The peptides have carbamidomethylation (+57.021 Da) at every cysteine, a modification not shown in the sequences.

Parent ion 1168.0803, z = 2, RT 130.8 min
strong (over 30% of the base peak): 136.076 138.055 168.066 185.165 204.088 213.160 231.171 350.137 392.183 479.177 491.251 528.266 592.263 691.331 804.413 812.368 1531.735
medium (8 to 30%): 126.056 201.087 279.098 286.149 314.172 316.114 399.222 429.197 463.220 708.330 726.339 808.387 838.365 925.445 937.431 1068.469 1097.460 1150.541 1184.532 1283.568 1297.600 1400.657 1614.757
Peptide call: VLYDAELSQMQTHVSDTSVVL
Estimated confidence: 0.90
Modified residues: none
Precursor mass error: +2.0 ppm
Matched intensity: 59%
Bonds covered: 7 of 20
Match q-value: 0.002
Peaks accounted for: 136.076 is imm. Y; 185.165 is a(2); 201.087 is int(AE); 213.160 is b(2); 231.171 is y(2); 279.098 is int(YD); 314.172 is int(AEL); 316.114 is int(DAE); 350.137 is int(YDA); 392.183 is int(LYD); 429.197 is int(DAEL); 463.220 is int(LYDA); 479.177 is int(YDAE); 491.251 is b(4); 691.331 is b(6); 804.413 is b(7); 808.387 is b(14) 2+; 1150.541 is b(10); 1531.735 is y(14)

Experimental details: The biological material was derived from Homo sapiens. Conditions of this sample: material: saliva. The digesting enzyme was trypsin. The experiment used Q Exactive as its mass spectrometer.